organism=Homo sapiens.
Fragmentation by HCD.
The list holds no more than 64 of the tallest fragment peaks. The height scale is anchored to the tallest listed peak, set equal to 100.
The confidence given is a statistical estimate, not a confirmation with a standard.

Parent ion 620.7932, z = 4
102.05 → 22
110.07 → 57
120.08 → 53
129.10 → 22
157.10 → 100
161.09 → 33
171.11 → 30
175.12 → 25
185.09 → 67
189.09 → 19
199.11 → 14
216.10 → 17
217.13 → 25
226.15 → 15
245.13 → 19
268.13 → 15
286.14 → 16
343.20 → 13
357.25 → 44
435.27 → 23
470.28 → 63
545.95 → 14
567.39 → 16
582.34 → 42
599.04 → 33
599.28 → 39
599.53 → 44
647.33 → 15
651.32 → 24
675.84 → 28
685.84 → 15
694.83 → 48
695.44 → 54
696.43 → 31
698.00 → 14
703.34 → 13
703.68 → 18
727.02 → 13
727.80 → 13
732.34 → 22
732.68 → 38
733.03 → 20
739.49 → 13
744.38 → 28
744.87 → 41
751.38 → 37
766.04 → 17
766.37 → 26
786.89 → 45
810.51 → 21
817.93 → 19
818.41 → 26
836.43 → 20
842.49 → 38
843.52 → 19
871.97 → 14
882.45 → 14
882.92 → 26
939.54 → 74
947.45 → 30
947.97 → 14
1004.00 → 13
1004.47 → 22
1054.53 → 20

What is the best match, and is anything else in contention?
SPTSTNEEFHC(cam)NHPFLFFIR - 99%

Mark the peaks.
* 102.05 = immonium E
* 110.07 = immonium H
* 120.08 = immonium F
* 157.10 = a2
* 175.12 = y1
* 185.09 = b2
* 268.13 = b3-H2O
* 286.14 = b3
* 435.27 = y3
* 470.28 = y7(2+)
* 582.34 = y4
* 599.04 = y19(4+)
* 675.84 = y10(2+)
* 732.34 = y17(3+)
* 732.68 = y17(3+) isotope
* 744.38 = y11(2+)
* 744.87 = y11(2+) isotope
* 842.49 = y6
* 939.54 = y7